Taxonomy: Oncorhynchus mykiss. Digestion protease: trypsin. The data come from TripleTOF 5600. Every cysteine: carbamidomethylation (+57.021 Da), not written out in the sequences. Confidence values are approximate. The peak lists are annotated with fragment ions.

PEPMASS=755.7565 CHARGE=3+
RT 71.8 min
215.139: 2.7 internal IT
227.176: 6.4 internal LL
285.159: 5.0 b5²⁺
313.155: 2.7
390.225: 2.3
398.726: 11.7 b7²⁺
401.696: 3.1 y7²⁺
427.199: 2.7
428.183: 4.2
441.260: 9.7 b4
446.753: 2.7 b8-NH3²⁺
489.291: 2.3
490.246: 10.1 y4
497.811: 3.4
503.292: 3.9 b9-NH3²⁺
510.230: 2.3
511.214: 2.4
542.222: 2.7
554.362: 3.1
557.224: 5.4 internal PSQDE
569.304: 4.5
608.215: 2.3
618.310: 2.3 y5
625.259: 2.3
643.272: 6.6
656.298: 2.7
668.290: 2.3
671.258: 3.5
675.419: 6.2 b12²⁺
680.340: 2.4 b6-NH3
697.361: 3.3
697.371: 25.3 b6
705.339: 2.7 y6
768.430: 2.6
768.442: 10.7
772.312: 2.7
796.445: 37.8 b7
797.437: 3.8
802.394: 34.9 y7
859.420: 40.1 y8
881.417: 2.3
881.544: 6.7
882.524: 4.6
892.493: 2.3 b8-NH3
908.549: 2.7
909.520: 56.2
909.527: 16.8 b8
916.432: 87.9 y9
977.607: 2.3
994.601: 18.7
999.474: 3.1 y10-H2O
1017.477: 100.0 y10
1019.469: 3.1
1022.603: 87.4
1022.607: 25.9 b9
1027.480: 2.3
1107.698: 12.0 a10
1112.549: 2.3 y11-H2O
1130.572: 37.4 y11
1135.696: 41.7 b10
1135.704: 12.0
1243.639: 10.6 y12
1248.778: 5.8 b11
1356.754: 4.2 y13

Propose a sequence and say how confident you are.
RQGVQQVLLLITGGPSQDEVK
Match confidence: confident, 99%